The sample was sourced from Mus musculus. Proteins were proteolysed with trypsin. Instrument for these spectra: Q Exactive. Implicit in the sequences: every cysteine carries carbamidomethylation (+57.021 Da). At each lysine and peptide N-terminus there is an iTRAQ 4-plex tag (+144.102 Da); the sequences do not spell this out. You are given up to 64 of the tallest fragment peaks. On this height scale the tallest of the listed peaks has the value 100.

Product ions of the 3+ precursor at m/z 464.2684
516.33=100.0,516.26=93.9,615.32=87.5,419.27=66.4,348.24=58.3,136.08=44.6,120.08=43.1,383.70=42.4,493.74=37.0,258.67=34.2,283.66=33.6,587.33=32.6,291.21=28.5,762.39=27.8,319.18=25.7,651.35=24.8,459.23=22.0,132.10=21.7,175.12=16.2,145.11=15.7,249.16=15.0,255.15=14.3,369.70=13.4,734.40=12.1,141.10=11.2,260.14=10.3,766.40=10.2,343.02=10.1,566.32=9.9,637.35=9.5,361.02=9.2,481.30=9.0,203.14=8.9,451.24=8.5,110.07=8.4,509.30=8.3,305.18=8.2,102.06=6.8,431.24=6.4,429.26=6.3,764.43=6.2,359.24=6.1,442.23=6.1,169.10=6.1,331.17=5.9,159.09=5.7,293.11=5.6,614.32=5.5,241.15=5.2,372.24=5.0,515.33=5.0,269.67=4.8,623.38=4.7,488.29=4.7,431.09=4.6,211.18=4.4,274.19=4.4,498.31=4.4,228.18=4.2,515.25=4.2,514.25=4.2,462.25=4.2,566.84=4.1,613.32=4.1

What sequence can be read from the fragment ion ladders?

With a charge of 3+, the precursor at m/z 464.2684 amounts to 1389.783 Da as a neutral molecule.

With water plus a proton (19.018) as the starting point, the y ladder from the C-terminus reads:
y1 291.21: +272.19 = K(+144.10)
y2 348.24: +57.03 = G
y3 419.27: +71.03 = A
y4 516.33: +97.06 = P
What remains between the final y ion and the whole peptide (MH+)? 874.46 = a gap, not read here

b series, N-terminal residue first, counted from a proton (1.007):
b1 260.14: +259.13 = D with the terminal +144.10
b2 331.17: +71.03 = A
b3 459.23: +128.06 = Q
b4 516.26: +57.03 = G
b5 615.32: +99.06 = V
b6 762.39: +147.07 = F

Across the two ladders, b 762.39 to the complement of y 516.33: 113.08 = L/I

We match the spectrum to DAQGVFIPAGK, calculated mass 1389.786 Da. The masses do not tell L from I, so that choice is not read from the ladders.

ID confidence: secure, 99%
Peak labels: 120.08: Imm-F, 141.10: PA-CO internal, 145.11: cleaved tag, 169.10: PA internal, 258.67: y4++, 260.14: b1, 274.19: y1-NH3, 291.21: y1, 331.17: b2, 348.24: y2, 419.27: y3, 431.24: a3, 459.23: b3, 498.31: y4-H2O, 516.26: b4, 516.33: y4, 587.33: a5, 615.32: b5, 734.40: a6, 762.39: b6